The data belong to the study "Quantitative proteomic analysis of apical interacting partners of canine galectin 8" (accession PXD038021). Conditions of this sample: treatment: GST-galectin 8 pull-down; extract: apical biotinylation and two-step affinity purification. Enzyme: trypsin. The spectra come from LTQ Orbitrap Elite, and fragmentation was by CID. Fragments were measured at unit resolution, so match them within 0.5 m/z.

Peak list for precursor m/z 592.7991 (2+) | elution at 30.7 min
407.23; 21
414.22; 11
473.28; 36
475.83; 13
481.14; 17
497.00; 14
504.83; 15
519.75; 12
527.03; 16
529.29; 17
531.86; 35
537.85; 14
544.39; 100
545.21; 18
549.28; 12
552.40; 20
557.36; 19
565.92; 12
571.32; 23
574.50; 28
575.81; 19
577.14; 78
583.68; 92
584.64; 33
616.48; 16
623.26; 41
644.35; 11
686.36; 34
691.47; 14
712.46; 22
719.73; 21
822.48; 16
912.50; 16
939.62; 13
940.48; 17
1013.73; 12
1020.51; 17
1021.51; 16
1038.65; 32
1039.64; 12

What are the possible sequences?
GNTPEAAAQVVQ - secure

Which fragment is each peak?
473.28: y(4)
481.14: b(5)-H2O
544.39: y(5)
545.21: y(5) M+1
552.40: b(6)-H2O
583.68: parent-H2O++
623.26: b(7)-H2O
686.36: y(7)
712.46: b(8)
822.48: b(9)-H2O
912.50: y(9)
939.62: b(10)
1013.73: y(10)
1020.51: b(11)-H2O
1038.65: b(11)
1039.64: b(11) M+1

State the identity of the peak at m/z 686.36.
m/z 686.36 = y(7); the last 7 residues (AAAQVVQ), charge 1+.